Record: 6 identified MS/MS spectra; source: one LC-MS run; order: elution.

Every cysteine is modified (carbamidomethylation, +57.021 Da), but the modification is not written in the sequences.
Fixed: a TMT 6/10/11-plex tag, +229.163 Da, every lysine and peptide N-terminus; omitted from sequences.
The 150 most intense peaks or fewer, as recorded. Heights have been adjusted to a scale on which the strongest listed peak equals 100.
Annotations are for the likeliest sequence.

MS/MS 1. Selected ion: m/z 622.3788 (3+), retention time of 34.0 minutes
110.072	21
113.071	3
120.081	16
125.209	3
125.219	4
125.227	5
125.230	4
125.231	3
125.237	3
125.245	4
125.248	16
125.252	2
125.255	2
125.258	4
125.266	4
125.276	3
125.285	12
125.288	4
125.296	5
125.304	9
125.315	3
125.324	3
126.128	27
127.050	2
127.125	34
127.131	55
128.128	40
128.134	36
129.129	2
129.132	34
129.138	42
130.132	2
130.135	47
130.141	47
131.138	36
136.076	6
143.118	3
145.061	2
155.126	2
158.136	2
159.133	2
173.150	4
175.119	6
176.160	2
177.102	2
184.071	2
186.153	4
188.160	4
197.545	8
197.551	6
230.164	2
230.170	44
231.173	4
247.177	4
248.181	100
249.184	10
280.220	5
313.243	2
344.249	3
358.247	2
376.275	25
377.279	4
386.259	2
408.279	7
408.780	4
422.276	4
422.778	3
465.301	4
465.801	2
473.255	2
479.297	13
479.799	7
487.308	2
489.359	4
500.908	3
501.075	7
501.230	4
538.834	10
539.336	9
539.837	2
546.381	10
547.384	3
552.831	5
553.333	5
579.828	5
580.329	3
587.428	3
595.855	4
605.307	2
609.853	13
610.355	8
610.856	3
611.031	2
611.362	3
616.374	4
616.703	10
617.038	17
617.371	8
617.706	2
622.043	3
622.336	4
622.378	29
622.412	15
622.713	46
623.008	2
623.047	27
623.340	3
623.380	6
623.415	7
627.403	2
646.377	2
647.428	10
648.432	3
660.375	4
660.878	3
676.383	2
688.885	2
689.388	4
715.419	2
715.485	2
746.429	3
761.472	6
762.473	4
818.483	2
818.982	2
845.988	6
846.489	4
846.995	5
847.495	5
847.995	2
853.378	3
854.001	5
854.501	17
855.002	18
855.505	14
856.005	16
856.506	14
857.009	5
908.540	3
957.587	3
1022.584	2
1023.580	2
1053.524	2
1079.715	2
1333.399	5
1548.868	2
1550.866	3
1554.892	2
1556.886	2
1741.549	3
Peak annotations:
y1	376.28
y2	489.36
y3	546.38
y4	647.43
y5	761.47
y6	908.54
y7	1022.58
b1	587.43
b2	715.49
b2^2	358.25
b3^2	422.28
b4	957.59
b4^2	479.30
b5^2	552.83
b6^2	609.85
b7^2	660.38
b8^2	688.89
precursor-H2O^3	616.37
precursor-NH3^3	616.70
precursor^3	622.38
imm(F)	120.08
cleaved tag	230.17
tag reporter	126.13
tag reporter	127.13
tag reporter	127.13
tag reporter	128.13
tag reporter	128.13
tag reporter	129.13
tag reporter	129.13
tag reporter	129.14
tag reporter	130.13
tag reporter	130.14
tag reporter	130.14
tag reporter	131.14
cleaved tag+i	231.17
y1+i	377.28
b3^2+i	422.78
b4^2+i	479.80
y3+i	547.38
b5^2+i	553.33
b6^2+i	610.36
b6^2+2i	610.86
b6^2+3i	611.36
precursor-NH3^3+i	617.04
precursor-NH3^3+2i	617.37
precursor-NH3^3+3i	617.71
precursor^3+i	622.71
precursor^3+2i	623.05
precursor^3+3i	623.38
y4+i	648.43
b7^2+i	660.88
y5+i	762.47
y7+i	1023.58
Match: KQQNFNTGIK, firm
Protein's organism: Gadus morhua
Observed mass: 1864.115 Da

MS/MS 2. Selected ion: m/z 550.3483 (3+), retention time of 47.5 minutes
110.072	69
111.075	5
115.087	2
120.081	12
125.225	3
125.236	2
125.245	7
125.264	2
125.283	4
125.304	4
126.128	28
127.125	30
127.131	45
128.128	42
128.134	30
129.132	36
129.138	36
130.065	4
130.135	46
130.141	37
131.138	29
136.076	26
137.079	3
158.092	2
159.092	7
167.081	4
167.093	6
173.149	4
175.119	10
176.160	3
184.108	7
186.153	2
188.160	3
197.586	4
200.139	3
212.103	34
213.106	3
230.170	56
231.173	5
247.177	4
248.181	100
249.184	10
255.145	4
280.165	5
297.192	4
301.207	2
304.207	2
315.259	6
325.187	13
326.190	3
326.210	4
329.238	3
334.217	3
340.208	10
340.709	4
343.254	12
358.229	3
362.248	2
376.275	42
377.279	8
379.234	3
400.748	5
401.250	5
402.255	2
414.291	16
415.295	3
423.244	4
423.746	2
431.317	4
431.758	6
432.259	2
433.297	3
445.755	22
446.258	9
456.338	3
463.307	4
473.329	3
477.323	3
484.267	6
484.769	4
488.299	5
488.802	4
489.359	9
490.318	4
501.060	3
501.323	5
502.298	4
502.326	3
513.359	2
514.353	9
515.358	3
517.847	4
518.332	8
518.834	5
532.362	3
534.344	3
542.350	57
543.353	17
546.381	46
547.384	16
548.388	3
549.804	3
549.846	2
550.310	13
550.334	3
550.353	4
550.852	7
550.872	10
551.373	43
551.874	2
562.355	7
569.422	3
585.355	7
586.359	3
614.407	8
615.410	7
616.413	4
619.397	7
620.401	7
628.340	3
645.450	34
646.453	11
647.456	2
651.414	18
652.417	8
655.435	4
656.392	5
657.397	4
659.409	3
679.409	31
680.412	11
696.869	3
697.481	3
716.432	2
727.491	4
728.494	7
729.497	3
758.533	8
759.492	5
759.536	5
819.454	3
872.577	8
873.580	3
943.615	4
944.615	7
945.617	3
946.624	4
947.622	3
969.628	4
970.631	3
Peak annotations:
y1	376.28
y2	489.36
y3	546.38
y4	645.45
y5	758.53
y6	872.58
y7	969.63
b1	343.25
b2	414.29
b3	542.35
b4	679.41
b4^2	340.21
b6^2	445.76
b7^2	502.30
a1	315.26
a3	514.35
a4	651.41
int. PN-CO	184.11
int. PN	212.10
int. PNI	325.19
imm(H)	110.07
cleaved tag	230.17
tag reporter	126.13
tag reporter	127.13
tag reporter	127.13
tag reporter	128.13
tag reporter	128.13
tag reporter	129.13
tag reporter	129.14
tag reporter	130.14
tag reporter	130.14
tag reporter	131.14
imm(H)+i	111.08
int. PN+i	213.11
cleaved tag+i	231.17
int. PNI+i	326.19
b4^2+i	340.71
y1+i	377.28
b2+i	415.30
b6^2+i	446.26
a3+i	515.36
b3+i	543.35
y3+i	547.38
y3+2i	548.39
y4+i	646.45
y4+2i	647.46
a4+i	652.42
b4+i	680.41
y5+i	759.54
y6+i	873.58
y7+i	970.63
Match: LAQHPNIVGLK isolated at M+1, firm
Protein's organism: Gadus morhua
Observed mass: 1648.023 Da (M+1 peak)

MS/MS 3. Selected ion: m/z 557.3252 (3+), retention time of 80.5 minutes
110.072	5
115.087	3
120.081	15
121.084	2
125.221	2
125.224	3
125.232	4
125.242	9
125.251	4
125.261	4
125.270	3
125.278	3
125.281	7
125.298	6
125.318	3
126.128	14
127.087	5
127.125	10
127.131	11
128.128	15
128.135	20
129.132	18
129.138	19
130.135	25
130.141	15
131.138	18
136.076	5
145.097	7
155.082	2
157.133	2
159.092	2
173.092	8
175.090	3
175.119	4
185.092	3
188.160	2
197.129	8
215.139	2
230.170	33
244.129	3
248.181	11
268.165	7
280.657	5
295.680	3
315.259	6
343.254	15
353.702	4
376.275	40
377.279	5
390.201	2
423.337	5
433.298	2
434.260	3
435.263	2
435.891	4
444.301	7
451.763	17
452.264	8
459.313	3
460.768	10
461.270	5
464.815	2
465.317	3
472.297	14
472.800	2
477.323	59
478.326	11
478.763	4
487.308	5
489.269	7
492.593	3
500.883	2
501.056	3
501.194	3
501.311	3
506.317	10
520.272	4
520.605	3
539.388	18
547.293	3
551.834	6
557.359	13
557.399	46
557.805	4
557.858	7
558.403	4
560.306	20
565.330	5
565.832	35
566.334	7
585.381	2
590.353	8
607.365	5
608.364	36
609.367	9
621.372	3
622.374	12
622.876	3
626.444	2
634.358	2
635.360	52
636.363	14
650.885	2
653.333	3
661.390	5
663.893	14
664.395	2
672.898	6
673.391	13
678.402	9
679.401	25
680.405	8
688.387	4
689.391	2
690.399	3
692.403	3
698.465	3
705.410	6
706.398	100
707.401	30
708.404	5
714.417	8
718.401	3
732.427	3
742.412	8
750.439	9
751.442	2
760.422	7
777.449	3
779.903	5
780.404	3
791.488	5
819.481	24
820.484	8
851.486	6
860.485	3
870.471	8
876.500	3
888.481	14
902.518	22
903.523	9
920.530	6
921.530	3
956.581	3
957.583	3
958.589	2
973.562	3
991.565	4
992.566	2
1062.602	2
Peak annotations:
y1	376.28
y2	477.32
y3	608.36
y4	679.40
y5	750.44
y6	851.49
b1	343.25
b2	506.32
b3	635.36
b4	706.40
b5	819.48
b6	920.53
b7	991.57
b8	1062.60
y2-H2O	459.31
y3-H2O	590.35
y3-H2O^2	295.68
y4-H2O	661.39
y5-H2O	732.43
b4-H2O	688.39
b6-H2O	902.52
b7-H2O	973.56
a1	315.26
a3	607.37
a4	678.40
a5	791.49
int. TA-CO	145.10
int. TA-H2O	155.08
int. TA	173.09
int. IT-H2O	197.13
int. IT	215.14
int. TAA	244.13
imm(Y)	136.08
cleaved tag	230.17
tag reporter	126.13
tag reporter	127.13
tag reporter	127.13
tag reporter	128.13
tag reporter	128.14
tag reporter	129.13
tag reporter	129.14
tag reporter	130.14
tag reporter	130.14
tag reporter	131.14
y1+i	377.28
y2+i	478.33
y3+i	609.37
b3+i	636.36
y4+i	680.41
b4-H2O+i	689.39
b4+i	707.40
b4+2i	708.40
y5+i	751.44
b5+i	820.48
b6-H2O+i	903.52
b6+i	921.53
b7+i	992.57
Match: LYEAITAAMTK, firm
Protein's organism: Gadus morhua
Observed mass: 1668.954 Da

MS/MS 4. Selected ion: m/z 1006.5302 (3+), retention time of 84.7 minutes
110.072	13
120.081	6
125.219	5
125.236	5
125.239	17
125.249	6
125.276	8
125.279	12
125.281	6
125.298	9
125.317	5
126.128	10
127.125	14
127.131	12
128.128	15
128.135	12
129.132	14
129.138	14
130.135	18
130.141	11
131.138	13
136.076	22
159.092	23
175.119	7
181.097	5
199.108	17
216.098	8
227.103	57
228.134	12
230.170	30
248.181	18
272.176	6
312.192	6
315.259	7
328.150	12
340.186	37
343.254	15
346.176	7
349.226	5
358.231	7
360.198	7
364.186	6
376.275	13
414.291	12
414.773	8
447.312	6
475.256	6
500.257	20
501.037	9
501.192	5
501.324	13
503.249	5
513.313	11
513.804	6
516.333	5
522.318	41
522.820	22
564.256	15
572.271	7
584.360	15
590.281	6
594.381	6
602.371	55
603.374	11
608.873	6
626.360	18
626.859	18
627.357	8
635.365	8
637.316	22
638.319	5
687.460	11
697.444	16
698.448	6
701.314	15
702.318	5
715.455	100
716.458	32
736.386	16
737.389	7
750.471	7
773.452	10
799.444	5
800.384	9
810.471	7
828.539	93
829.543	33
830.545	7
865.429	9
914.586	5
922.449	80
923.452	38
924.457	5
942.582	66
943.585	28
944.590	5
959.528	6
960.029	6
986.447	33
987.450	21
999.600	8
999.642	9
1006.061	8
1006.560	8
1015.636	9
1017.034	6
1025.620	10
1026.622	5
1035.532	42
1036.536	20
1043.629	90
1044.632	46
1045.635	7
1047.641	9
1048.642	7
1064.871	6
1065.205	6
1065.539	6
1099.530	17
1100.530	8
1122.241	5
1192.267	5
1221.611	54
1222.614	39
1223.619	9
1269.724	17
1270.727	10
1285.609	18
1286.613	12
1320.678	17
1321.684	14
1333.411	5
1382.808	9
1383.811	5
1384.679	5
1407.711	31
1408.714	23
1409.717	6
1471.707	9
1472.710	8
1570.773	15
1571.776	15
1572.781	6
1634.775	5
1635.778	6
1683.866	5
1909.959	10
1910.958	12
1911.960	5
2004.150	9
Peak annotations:
y1	175.12
y3	360.20
y5	564.26
y6	701.31
y7	800.38
y9	986.45
y10	1099.53
y11	1285.61
y12	1384.68
y13	1471.71
y14	1634.78
b1	343.25
b2	414.29
b3	501.32
b4	602.37
b5	715.46
b6	828.54
b7	942.58
b8	1043.63
b10	1269.72
b11	1382.81
y5-CH4SO	500.26
y6-CH4SO	637.32
y7-CH4SO	736.39
y9-CH4SO	922.45
y10-CH4SO	1035.53
y11-CH4SO	1221.61
y13-CH4SO	1407.71
y14-CH4SO	1570.77
y15-CH4SO	1683.87
y15-H2O^2	865.43
y17-CH4SO	1909.96
b4-H2O	584.36
b5-H2O	697.44
b8-H2O	1025.62
b22-NH3^2	1320.68
a1	315.26
a5	687.46
a7	914.59
a8	1015.64
int. TP-H2O	181.10
int. TP	199.11
int. NT	216.10
int. PE	227.10
int. LN	228.13
int. TPE	328.15
int. PEL	340.19
int. LYS-H2O	346.18
int. LYS	364.19
int. PELY	503.25
int. PELYS	590.28
imm(H)	110.07
imm(Y)	136.08
imm(W)	159.09
cleaved tag	230.17
tag reporter	126.13
tag reporter	127.13
tag reporter	127.13
tag reporter	128.13
tag reporter	128.14
tag reporter	129.13
tag reporter	129.14
tag reporter	130.14
tag reporter	130.14
tag reporter	131.14
b4+i	603.37
y6-CH4SO+i	638.32
b5-H2O+i	698.45
y6+i	702.32
b5+i	716.46
y7-CH4SO+i	737.39
b6+i	829.54
b6+2i	830.55
y9-CH4SO+i	923.45
y9-CH4SO+2i	924.46
b7+i	943.59
b7+2i	944.59
y9+i	987.45
b8-H2O+i	1026.62
y10-CH4SO+i	1036.54
b8+i	1044.63
b8+2i	1045.64
y10+i	1100.53
y11-CH4SO+i	1222.61
y11-CH4SO+2i	1223.62
b10+i	1270.73
y11+i	1286.61
b11+i	1383.81
y13-CH4SO+i	1408.71
y13-CH4SO+2i	1409.72
y13+i	1472.71
y14-CH4SO+i	1571.78
y14-CH4SO+2i	1572.78
y14+i	1635.78
y17-CH4SO+i	1910.96
y17-CH4SO+2i	1911.96
Match: IASTILNTPELYSVWLGEVHGM[Oxidation]ANR isolated at M+1, firm
Protein's organism: Gadus morhua
Observed mass: 3016.569 Da (M+1 peak)

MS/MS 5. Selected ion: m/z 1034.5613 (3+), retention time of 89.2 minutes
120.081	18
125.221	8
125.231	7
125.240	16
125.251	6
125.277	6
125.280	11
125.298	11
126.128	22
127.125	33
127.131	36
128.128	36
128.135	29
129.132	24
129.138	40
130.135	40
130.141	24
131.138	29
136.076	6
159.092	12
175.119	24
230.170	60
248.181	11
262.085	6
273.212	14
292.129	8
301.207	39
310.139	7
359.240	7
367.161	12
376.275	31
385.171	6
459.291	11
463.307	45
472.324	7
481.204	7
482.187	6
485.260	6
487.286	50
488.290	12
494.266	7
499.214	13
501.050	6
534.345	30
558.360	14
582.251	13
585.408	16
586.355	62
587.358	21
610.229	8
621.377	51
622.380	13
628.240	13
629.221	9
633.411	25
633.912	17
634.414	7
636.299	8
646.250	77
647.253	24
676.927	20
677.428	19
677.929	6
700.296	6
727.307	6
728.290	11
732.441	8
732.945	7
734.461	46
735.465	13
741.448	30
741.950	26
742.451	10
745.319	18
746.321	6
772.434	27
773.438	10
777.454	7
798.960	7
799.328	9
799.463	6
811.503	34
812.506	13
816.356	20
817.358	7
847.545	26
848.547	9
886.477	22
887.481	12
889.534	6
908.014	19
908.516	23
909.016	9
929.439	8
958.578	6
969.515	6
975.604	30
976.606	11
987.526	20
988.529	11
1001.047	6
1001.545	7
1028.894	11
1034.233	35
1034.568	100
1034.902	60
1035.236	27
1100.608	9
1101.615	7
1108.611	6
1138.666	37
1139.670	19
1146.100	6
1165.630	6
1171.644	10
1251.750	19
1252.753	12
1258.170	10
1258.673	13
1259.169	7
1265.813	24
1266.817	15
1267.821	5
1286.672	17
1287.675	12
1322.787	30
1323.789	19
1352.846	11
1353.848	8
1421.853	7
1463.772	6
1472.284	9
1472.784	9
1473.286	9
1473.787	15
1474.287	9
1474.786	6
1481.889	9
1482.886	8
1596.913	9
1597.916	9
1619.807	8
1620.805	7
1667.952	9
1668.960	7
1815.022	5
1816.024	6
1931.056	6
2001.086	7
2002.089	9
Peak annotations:
y1	175.12
y3	359.24
y4	472.32
y5	585.41
y7	811.50
y9	1265.81
y9^2	633.41
y10	1352.85
y10^2	676.93
y11	1481.89
y11^2	741.45
y12	1596.91
y12^2	798.96
y13	1667.95
y14	1815.02
y14^2	908.01
y16	2001.09
y16^2	1001.05
y20^2	1258.17
b1	301.21
b2	487.29
b3	586.36
b4	772.43
b5	886.48
b6	987.53
b7	1100.61
b8	1171.64
b9	1286.67
b12	1619.81
y11-H2O^2	732.44
b6-H2O	969.52
a1	273.21
a2	459.29
a3	558.36
a9	1258.67
precursor^3	1034.23
imm(F)	120.08
imm(W)	159.09
cleaved tag	230.17
tag reporter	126.13
tag reporter	127.13
tag reporter	127.13
tag reporter	128.13
tag reporter	128.14
tag reporter	129.13
tag reporter	129.14
tag reporter	130.14
tag reporter	130.14
tag reporter	131.14
b2+i	488.29
b3+i	587.36
y9^2+i	633.91
y9^2+2i	634.41
y10^2+i	677.43
y10^2+2i	677.93
y11-H2O^2+i	732.95
y11^2+i	741.95
y11^2+2i	742.45
b4+i	773.44
y12^2+i	799.46
y7+i	812.51
b5+i	887.48
y14^2+i	908.52
y14^2+2i	909.02
b6+i	988.53
y16^2+i	1001.55
precursor^3+i	1034.57
precursor^3+2i	1034.90
precursor^3+3i	1035.24
b7+i	1101.62
y9+i	1266.82
y9+2i	1267.82
b9+i	1287.68
y10+i	1353.85
y11+i	1482.89
y12+i	1597.92
b12+i	1620.81
y13+i	1668.96
y14+i	1816.02
y16+i	2002.09
Match: AWVWNTLADFADESPKPELLAIR isolated at M+1, good
Protein's organism: Gadus morhua
Observed mass: 3100.662 Da (M+1 peak)

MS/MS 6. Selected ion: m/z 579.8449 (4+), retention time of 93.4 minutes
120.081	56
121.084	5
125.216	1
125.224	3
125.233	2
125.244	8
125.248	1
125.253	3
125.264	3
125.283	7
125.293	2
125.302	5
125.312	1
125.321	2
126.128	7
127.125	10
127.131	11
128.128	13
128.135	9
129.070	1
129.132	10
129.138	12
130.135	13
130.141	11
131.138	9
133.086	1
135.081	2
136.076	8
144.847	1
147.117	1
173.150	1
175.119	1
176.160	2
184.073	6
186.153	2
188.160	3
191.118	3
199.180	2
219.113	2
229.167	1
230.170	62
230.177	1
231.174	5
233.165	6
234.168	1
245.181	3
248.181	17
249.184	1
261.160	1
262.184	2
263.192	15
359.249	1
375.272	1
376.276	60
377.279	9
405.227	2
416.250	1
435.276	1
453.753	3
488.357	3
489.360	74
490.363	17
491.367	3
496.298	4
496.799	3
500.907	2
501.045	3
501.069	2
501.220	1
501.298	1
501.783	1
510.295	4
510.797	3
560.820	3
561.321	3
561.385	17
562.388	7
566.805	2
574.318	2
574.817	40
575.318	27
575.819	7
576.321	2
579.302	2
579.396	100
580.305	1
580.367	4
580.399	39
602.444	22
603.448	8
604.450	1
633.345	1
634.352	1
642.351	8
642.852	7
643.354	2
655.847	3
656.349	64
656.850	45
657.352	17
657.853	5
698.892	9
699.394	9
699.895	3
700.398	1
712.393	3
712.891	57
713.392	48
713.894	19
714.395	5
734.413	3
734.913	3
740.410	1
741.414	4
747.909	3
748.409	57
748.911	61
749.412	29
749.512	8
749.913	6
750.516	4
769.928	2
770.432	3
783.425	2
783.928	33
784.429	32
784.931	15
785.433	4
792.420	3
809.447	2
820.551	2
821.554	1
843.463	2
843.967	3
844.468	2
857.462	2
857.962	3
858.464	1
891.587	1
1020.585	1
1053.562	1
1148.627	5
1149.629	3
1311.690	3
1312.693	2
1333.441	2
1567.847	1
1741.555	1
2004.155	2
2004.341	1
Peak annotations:
y1	376.28
y2	489.36
y2^2	245.18
y3	602.44
y4	749.51
y5	820.55
y6	891.59
b2	501.30
b5	809.45
b5^2	405.23
b6^2	453.75
b7^2	510.30
b8	1148.63
b8^2	574.82
b9	1311.69
b9^2	656.35
b10^2	712.89
b11^2	748.41
b12^2	783.93
b13^2	857.46
y1-NH3	359.25
b5-NH3	792.42
b7-NH3^2	501.78
int. AF-CO	191.12
int. AF	219.11
int. FL-CO	233.17
int. FL	261.16
imm(F)	120.08
imm(Y)	136.08
cleaved tag	230.17
tag reporter	126.13
tag reporter	127.13
tag reporter	127.13
tag reporter	128.13
tag reporter	128.14
tag reporter	129.13
tag reporter	129.14
tag reporter	130.14
tag reporter	130.14
tag reporter	131.14
imm(F)+i	121.08
cleaved tag+i	231.17
int. FL-CO+i	234.17
y1+i	377.28
y2+i	490.36
y2+2i	491.37
b7^2+i	510.80
b8^2+i	575.32
b8^2+2i	575.82
b8^2+3i	576.32
y3+i	603.45
y3+2i	604.45
b9^2+i	656.85
b9^2+2i	657.35
b9^2+3i	657.85
b10^2+i	713.39
b10^2+2i	713.89
b10^2+3i	714.40
b11^2+i	748.91
b11^2+2i	749.41
b11^2+3i	749.91
y4+i	750.52
b12^2+i	784.43
b12^2+2i	784.93
b12^2+3i	785.43
y5+i	821.55
b13^2+i	857.96
b13^2+2i	858.46
b8+i	1149.63
b9+i	1312.69
Match: DRPPNPIEYLAAFLLK isolated at M+1, firm
Protein's organism: Gadus morhua
Observed mass: 2315.350 Da (M+1 peak)

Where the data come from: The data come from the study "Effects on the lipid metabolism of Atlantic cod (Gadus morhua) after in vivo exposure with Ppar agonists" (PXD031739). The sample material stems from Gadus morhua. Juvenile male Atlantic cod were injected with the Ppar agonists WY-14,643 or GW501516 at low and high dose, or with solvent control. Liver proteomics with TMT 10-plex labelling was used to study effects on lipid metabolism. Sample details: material: liver. Digestion protease: trypsin. These are HCD spectra acquired on Q Exactive.